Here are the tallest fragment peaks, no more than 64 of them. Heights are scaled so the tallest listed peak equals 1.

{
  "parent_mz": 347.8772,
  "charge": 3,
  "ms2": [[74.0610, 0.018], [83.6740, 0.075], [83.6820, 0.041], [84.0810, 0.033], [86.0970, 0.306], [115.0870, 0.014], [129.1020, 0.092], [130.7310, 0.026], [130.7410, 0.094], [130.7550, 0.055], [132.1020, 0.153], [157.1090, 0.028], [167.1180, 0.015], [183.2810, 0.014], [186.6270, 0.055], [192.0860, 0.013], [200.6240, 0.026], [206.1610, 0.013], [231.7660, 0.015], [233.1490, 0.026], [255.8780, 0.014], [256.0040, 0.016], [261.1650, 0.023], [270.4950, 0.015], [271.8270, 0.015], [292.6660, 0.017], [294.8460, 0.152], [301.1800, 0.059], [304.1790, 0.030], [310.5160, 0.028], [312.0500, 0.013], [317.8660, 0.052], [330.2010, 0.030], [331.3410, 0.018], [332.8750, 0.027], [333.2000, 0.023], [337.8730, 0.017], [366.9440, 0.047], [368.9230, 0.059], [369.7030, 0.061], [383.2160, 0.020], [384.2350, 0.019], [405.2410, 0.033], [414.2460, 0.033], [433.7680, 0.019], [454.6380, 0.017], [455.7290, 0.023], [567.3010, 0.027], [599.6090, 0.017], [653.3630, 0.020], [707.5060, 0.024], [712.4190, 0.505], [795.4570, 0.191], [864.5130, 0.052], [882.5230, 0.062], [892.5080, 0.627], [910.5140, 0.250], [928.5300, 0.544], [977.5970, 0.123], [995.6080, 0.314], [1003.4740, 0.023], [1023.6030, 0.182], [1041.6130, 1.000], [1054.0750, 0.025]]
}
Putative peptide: RRSPSKPTL
Assignment confidence: near certain
Mods: none
Elemental formula: C44H80N16O13
Error: +0.7 ppm
Share of listed intensity explained: 53%
Bonds covered: 6 of 8
From protein: Centrosomal protein of 57 kDa (CEP57, Q86XR8)
Taxon: Homo sapiens
Order not fixed by the main ion series: P4-S5
Assigned peaks:
m/z 132.1020: y1
m/z 233.1490: y2
m/z 330.2010: y3
m/z 157.1090: b2++
m/z 200.6240: b3++
m/z 292.6660: b5++
m/z 712.4190: b6
m/z 405.2410: b7++
m/z 910.5140: b8
m/z 383.2160: b3-NH3
m/z 567.3010: b5-NH3
m/z 892.5080: b8-H2O
m/z 882.5230: a8
m/z 1041.6130: parent
m/z 74.0610: immonium T
m/z 84.0810: immonium K-NH3
m/z 86.0970: immonium L/I

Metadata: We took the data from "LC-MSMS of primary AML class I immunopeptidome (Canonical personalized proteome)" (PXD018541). Organism(s): Homo sapiens. About 98 million thawed leukemic blasts were snap-frozen. MHC class I peptides were immunopurified and analysed by label-free LC-MS/MS on a Q Exactive HF, mostly in two technical replicates per sample. Conditions of this sample: material: leukemic blasts; clinical group: acute myeloid leukemia; extract: MHC class I peptides. The peptides were measured without protease digestion. The peptides were measured on Q Exactive HF.